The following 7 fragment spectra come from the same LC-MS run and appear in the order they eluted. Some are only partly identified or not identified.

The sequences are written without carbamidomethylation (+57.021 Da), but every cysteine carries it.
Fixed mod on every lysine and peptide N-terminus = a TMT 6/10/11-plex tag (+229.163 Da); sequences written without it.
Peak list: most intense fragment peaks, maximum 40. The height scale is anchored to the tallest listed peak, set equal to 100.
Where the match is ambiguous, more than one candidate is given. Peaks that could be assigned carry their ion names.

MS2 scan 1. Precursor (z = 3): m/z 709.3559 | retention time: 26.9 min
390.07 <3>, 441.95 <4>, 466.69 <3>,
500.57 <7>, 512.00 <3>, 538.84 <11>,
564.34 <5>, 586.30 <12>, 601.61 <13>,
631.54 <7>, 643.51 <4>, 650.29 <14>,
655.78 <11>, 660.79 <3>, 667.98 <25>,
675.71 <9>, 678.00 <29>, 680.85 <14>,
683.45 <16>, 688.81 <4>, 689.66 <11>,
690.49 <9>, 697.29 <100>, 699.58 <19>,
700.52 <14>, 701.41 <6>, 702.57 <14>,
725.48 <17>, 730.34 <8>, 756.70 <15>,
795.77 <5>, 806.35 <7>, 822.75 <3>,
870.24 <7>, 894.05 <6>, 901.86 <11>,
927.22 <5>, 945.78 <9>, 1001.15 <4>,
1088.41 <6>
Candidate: no peptide assigned

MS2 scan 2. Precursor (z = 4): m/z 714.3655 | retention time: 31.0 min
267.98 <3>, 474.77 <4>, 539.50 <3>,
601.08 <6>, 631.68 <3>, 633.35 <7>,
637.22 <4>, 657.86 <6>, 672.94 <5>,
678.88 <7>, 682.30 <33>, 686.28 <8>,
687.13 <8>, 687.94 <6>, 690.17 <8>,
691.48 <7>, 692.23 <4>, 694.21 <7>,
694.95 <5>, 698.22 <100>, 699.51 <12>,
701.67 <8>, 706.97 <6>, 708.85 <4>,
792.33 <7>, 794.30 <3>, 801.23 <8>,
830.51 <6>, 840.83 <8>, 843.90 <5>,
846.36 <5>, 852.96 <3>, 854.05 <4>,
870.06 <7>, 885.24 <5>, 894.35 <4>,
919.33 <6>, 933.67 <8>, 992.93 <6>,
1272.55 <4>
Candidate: no peptide assigned

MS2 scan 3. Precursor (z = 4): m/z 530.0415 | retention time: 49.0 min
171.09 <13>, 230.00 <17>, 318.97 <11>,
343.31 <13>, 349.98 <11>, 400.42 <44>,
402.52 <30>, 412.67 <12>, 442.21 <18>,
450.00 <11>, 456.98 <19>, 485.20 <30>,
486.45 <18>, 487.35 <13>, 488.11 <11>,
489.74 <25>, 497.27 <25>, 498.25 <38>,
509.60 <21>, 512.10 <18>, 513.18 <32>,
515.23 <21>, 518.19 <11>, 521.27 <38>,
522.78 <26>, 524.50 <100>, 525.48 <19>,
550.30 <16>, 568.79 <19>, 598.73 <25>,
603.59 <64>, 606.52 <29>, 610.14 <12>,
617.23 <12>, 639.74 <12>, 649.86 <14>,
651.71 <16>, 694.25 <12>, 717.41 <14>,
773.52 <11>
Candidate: unknown

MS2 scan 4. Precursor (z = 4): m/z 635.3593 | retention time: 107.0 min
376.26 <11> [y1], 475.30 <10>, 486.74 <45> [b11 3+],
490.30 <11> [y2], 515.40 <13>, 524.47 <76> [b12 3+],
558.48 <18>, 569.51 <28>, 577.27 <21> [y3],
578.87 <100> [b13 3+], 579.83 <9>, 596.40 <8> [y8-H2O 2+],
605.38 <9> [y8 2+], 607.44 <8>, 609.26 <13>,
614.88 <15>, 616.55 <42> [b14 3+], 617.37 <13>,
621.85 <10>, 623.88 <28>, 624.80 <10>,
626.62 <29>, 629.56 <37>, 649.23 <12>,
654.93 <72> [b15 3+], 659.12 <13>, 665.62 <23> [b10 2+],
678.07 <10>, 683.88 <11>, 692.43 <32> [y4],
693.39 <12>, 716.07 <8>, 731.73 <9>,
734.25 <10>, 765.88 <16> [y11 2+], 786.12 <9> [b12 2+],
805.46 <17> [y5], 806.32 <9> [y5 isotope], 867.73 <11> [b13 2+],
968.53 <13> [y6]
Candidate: MPPRVPTAIHQLYLDSNK [95%]

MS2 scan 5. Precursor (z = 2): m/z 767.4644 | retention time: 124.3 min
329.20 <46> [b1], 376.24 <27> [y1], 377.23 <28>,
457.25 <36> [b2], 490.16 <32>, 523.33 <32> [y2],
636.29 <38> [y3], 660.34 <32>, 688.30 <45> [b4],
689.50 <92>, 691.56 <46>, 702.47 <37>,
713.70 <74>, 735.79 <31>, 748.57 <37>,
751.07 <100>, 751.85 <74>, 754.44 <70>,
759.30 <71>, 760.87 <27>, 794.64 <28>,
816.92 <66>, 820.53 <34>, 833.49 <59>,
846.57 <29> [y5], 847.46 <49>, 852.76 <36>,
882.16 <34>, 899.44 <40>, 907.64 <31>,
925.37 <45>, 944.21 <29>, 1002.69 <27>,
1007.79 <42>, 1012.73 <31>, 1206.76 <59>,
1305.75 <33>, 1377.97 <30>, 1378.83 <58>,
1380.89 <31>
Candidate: VQACPILFK [80%] or YEGGPLRRK [10%]
The evidence is split between these peptides.

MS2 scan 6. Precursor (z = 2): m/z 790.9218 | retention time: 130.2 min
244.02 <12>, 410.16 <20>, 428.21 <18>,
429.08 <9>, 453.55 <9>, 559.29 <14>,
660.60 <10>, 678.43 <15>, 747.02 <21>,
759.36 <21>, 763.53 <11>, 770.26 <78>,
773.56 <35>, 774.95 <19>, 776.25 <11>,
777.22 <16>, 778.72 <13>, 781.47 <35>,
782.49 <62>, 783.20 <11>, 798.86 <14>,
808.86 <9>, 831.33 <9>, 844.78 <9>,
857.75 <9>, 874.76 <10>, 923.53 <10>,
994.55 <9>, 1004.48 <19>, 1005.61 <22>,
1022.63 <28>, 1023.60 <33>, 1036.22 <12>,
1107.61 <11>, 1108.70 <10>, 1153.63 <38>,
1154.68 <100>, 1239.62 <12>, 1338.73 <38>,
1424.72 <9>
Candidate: unidentified

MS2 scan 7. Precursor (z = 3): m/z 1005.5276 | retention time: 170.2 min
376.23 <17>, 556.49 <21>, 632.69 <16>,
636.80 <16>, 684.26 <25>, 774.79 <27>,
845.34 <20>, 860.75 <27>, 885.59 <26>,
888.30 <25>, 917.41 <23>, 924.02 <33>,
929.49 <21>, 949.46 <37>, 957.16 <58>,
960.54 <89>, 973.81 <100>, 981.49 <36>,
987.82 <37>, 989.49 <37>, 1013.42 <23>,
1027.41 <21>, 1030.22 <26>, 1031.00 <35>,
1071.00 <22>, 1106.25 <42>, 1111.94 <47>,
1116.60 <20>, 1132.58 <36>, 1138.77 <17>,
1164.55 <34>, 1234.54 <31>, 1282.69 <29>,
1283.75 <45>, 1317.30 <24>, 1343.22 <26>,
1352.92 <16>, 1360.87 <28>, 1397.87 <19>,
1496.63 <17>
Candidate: no reliable match

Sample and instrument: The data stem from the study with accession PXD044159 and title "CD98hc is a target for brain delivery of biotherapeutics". The sample material stems from Homo sapiens. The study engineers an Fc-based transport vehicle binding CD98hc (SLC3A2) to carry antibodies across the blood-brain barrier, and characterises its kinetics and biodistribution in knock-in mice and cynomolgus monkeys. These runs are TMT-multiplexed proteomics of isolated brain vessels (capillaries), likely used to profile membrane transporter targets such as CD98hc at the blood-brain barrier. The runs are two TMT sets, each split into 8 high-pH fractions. Peptides were generated by digestion with trypsin. Fragment spectra were generated by CID and measured on Orbitrap Fusion. MS2 resolution: low (0.5 m/z tolerance).